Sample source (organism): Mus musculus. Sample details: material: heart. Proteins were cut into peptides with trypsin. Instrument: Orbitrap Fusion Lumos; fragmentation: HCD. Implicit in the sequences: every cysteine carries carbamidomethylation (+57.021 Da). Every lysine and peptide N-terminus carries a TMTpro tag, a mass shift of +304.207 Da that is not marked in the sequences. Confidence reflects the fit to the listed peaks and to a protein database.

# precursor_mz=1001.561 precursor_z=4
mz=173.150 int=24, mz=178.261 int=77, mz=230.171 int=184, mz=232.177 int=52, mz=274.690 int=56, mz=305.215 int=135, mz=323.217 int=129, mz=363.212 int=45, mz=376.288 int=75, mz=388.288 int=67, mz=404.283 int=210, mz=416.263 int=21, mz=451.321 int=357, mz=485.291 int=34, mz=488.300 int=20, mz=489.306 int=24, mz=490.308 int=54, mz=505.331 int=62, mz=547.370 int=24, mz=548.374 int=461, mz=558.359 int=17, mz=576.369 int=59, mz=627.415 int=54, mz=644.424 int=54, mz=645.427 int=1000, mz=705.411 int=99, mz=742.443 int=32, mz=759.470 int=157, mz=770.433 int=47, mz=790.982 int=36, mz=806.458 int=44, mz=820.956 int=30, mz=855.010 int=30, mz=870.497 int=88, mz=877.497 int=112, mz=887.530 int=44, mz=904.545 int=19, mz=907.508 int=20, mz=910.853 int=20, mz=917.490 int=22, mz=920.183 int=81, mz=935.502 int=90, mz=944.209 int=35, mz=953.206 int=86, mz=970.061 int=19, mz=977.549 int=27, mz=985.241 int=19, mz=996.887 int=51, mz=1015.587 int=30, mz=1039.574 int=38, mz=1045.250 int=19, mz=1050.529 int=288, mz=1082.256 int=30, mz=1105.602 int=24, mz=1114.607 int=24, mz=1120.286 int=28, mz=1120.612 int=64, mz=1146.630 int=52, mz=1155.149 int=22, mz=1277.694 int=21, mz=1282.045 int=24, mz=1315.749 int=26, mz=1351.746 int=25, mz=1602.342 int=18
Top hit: VTAETEN(deam)GKTVTIKEDQVMQQNPPK (secure)
Mods: deamidation on N7; Bond coverage: 20 of 24; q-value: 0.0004; From protein: Myosin-6 (Myh6, Q02566); Position in protein: 59-83; Taxon: Mus musculus; Measured neutral mass: 4002.215 Da; Order not fixed by the main ion series: G8-K9, T12-I13, K14-D16
Fragment annotation: 451.32 = y1, 548.37 = y2, 274.69 = y2(2+), 645.43 = y3, 323.22 = y3(2+), 759.47 = y4, 887.53 = y5, 1015.59 = y6, 1146.63 = y7, 985.24 = y18(3+), 404.28 = b1, 505.33 = b2, 576.37 = b3, 705.41 = b4, 806.46 = b5, 935.50 = b6, 1050.53 = b7, 770.43 = b9(2+), 820.96 = b10(2+), 870.50 = b11(2+), 977.55 = b13(2+), 1315.75 = b16(2+), 877.50 = b16(3+), 920.18 = b17(3+), 953.21 = b18(3+), 996.89 = b19(3+), 1039.57 = b20(3+), 1082.26 = b21(3+), 627.42 = y3-H2O, 742.44 = y4-NH3, 558.36 = b3-H2O, 917.49 = b6-H2O, 376.29 = a1, 907.51 = a6, 305.22 = intact tag